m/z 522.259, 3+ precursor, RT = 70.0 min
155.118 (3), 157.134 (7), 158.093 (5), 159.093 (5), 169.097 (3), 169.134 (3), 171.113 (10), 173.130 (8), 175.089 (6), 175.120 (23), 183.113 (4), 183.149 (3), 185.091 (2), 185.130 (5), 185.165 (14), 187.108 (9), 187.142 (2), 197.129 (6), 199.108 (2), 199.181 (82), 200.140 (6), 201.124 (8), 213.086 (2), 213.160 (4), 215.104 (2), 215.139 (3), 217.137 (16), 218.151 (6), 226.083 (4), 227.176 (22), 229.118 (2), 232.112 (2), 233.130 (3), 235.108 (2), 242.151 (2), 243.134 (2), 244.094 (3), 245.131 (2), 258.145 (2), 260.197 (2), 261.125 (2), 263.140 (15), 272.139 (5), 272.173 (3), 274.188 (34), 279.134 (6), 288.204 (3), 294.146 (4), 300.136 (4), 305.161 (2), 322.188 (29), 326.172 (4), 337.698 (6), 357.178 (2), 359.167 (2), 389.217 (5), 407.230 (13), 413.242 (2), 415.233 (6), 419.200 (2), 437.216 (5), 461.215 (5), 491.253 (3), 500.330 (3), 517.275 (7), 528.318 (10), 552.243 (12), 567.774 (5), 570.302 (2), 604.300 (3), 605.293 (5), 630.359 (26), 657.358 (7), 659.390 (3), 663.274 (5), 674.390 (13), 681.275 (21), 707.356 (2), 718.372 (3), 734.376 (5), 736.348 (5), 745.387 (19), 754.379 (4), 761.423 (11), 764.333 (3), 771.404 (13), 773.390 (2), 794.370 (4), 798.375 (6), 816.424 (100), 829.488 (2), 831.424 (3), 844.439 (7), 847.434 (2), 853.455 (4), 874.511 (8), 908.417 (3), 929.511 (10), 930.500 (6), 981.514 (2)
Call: KAGTGIENIEDDFR
Est. probability: 0.99
Close rivals: none found
Modifications: none
Molecular formula: C66H105N19O25
Share of listed intensity explained: 18%
Cleavages seen: 9 of 13
Fragment matches:
* 158.093 = y1-NH3
* 175.120 = y1
* 183.113 = b2-NH3
* 200.140 = b2
* 305.161 = y2-NH3
* 322.188 = y2
* 357.178 = internal IEN
* 415.233 = b5
* 419.200 = y3-H2O
* 437.216 = y3
* 528.318 = b6
* 552.243 = y4
* 657.358 = b7
* 663.274 = y5-H2O
* 754.379 = b8-NH3
* 771.404 = b8
* 794.370 = y6
* 908.417 = y7
Probable co-eluting peptide: LIADLQDVR, 2+, precursor 521.80. Ions: b2 227.176, y2 274.188, y3 389.217, b4 413.242, y4 517.275, y5 630.359, y6 745.387, y7 816.424, y8 929.511

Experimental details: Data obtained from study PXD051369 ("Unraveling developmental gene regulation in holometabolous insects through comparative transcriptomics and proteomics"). The biological source of the sample is Bombyx mori. Recorded for this sample: material: whole animal; time: pupa, day 3 post-pupation; stage: pupa. Digestion was done with trypsin. Instrument and fragmentation method: Orbitrap Exploris 480, HCD.